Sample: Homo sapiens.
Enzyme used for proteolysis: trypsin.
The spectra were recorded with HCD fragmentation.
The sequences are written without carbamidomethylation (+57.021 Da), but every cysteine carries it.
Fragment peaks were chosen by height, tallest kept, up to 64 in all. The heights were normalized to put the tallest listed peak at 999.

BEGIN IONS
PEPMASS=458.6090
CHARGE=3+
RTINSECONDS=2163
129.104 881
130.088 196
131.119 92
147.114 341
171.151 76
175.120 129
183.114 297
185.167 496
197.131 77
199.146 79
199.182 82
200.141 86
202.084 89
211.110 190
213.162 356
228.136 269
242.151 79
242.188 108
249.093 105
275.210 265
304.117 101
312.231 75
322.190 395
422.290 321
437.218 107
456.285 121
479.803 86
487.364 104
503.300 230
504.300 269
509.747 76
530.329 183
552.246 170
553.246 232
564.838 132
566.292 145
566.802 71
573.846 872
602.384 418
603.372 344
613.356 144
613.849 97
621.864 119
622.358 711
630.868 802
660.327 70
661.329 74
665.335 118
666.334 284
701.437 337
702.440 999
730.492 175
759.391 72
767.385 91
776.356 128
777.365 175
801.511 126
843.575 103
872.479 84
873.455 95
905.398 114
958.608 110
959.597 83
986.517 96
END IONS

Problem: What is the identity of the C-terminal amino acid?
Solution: K (lysine).

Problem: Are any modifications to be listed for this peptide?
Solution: No reportable modification.

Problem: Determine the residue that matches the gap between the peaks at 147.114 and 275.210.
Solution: A residue mass of 128.095, that of lysine (K), matches the observed gap of 128.096.

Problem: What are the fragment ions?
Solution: 147.114 (y_1 +K); 275.210 (y_2 +K); 487.364 (y_4 +VI); 730.492 (y_6 +KD); 843.575 (y_7 +L); 422.290 (y_7++); 958.608 (y_8 +D); 479.803 (y_8++); 530.329 (y_9++ +T); 573.846 (y_10++ +S); 630.868 (y_11++ +N); 228.136 (b_2 +LN); 986.517 (b_9); 129.104 (y_1-H2O); 130.088 (y_1-NH3); 564.838 (y_10-H2O++); 621.864 (y_11-H2O++); 622.358 (y_11-NH3++); 211.110 (b_2-NH3); 200.141 (a_2); 304.117 (int(STD)); 456.285 (int(LKDV))

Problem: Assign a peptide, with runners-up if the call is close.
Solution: LNSTDLKDVIKK (0.99)

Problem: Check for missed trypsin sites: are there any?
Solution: Missed cleavages: 2; C-terminal to K7 and K11.

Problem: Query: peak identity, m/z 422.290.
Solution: You are looking at y_7++ at m/z 422.290, which corresponds to the last 7 residues (LKDVIKK), charge 2+.